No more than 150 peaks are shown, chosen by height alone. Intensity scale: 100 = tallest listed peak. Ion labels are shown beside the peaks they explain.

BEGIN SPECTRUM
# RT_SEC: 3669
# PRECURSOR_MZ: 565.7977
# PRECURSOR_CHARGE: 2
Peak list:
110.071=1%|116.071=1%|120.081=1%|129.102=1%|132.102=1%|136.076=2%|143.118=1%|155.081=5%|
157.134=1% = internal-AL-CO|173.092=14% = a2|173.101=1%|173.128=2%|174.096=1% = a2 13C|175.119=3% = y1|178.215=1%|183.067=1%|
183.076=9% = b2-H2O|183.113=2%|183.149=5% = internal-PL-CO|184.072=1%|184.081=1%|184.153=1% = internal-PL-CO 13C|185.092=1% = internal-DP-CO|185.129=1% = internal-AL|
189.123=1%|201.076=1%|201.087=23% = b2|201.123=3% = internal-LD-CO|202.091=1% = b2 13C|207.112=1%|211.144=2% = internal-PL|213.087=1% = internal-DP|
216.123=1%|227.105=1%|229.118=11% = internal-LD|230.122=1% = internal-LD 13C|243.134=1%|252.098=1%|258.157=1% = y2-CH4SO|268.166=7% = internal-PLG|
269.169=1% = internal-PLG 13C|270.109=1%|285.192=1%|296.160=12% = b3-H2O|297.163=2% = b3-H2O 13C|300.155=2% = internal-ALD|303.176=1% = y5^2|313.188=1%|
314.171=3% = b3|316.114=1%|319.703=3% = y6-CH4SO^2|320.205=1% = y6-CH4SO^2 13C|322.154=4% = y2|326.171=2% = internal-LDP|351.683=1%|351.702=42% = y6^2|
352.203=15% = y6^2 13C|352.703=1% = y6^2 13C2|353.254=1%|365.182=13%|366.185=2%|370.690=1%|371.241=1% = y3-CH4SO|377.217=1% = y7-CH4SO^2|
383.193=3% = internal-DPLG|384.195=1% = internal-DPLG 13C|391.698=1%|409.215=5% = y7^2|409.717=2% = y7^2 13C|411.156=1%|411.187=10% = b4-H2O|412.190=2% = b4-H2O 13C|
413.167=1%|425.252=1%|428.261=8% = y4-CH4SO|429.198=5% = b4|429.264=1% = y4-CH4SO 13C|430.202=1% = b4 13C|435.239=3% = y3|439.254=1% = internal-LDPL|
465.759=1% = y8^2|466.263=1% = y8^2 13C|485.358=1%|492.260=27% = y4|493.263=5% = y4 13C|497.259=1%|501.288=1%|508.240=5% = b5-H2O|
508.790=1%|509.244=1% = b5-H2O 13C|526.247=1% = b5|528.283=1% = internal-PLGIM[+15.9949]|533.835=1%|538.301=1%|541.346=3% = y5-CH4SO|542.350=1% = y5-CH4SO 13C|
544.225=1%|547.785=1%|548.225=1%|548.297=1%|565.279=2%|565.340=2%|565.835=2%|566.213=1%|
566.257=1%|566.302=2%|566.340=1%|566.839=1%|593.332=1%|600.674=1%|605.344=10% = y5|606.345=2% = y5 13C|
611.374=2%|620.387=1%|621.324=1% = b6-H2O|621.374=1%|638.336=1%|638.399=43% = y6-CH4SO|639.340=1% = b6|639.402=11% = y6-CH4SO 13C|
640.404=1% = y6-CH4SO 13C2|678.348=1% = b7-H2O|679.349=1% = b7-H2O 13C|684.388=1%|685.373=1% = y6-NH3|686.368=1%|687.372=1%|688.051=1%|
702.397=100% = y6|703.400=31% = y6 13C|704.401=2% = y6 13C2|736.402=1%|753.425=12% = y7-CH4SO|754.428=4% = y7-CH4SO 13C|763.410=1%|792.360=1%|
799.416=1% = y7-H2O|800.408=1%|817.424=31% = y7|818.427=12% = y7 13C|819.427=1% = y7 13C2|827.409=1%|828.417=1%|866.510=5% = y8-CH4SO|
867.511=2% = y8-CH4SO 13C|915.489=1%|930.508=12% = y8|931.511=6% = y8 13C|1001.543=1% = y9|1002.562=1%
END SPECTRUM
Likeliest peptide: EALDPLGIM[+15.9949]R
Probability: 99%
Competing matches: none found
Mods: oxidation on M9 | Molecular formula: C48H83N13O16S | Calculated monoisotopic mass: 1129.5801 Da | Mass error: +0.6 ppm | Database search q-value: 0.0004 | Protein: HCLS1-binding protein 3 (HS1BP3, Q53T59) | Organism: Homo sapiens | Precursor neutral mass: 1129.581 Da

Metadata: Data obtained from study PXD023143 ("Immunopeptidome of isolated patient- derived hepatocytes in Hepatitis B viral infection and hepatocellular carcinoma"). The origin of the sample is Homo sapiens. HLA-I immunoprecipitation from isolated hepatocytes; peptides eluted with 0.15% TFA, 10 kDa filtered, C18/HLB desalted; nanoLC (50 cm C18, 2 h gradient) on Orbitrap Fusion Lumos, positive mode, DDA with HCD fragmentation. Sample details: extract: HLA-I bound peptides (immunoprecipitation). No digest: the peptides were measured without adding a protease. Precursors were fragmented using HCD; instrument: Orbitrap Fusion Lumos.